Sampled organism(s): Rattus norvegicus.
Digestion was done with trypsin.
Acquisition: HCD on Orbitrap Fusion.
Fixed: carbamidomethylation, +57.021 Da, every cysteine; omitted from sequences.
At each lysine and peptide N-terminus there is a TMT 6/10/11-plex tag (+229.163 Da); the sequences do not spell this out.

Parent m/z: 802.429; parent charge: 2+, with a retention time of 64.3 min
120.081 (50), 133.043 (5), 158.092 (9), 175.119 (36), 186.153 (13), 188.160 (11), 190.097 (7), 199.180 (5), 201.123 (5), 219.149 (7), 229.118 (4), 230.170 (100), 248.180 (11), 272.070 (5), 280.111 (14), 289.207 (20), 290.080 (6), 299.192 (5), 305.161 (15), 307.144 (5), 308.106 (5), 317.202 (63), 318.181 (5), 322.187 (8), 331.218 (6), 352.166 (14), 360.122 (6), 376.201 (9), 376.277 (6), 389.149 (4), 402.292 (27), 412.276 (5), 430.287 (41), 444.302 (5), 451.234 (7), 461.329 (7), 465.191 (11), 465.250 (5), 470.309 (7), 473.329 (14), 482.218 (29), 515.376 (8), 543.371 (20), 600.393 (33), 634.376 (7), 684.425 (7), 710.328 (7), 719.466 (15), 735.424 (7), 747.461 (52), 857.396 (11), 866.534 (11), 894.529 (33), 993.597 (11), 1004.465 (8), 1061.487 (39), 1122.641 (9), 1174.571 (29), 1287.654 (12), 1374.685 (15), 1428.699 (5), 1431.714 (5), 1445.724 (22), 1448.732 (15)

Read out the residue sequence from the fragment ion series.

The neutral mass calculated from the precursor m/z 802.429 and charge 2+ is 1602.843 Da.

Beginning at water plus a proton (19.018), read the y ions from the C-terminus:
y1 175.119: +156.101 = R
y2 322.187: +147.068 = F
y3 482.218: +160.031 = C(+57.02)
y5 710.328: +228.110 = a gap, perhaps D + L/I, or E + V, or M + P
y6 857.396: +147.068 = F
y7 1004.465: +147.069 = F
y8 1061.487: +57.022 = G
y9 1174.571: +113.084 = L/I
y10 1287.654: +113.083 = L/I
MH+ minus the last y ion: 316.20 = S with the terminal +229.16

With a proton (1.007) as the starting point, the b ladder from the N-terminus reads:
b1 317.202: +316.195 = S with the terminal +229.16
b2 430.287: +113.085 = L/I
b3 543.371: +113.084 = L/I
b4 600.393: +57.022 = G
b5 747.461: +147.068 = F
b6 894.529: +147.068 = F
b7 993.597: +99.068 = V
b8 1122.641: +129.044 = E
MH+ minus water minus the last b ion: 463.20 = residues left unassigned

For the matched peptide, SIIGFFVECFR, the calculated mass is 1602.843 Da. Caveat: nothing in these steps tells L from I.

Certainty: secure, 99%
Peak assignments: intact tag 230.170; b1 317.202; b5 747.461; F immonium 120.081; b2 430.287; y8 1061.487; y1 175.119; b6 894.529; b4 600.393; y9 1174.571; y3 482.218; a2 402.292; b3 543.371; a1 289.207; y2-NH3 305.161; a5 719.466; internal CF-CO 280.111; internal GFF 352.166; y10 1287.654; y3-NH3 465.191; a6 866.534; b7 993.597; y6 857.396; y1-NH3 158.092; b8 1122.641; y2 322.187; y7 1004.465; a3 515.376; internal GFFV 451.234; y5 710.328; internal EC 290.080; internal EC-H2O 272.070; internal IGFF 465.250; b2-H2O 412.276; C(cam) immonium 133.043; internal VE-CO 201.123; internal CF 308.106; internal IGF 318.181; internal VE 229.118; internal VEC 389.149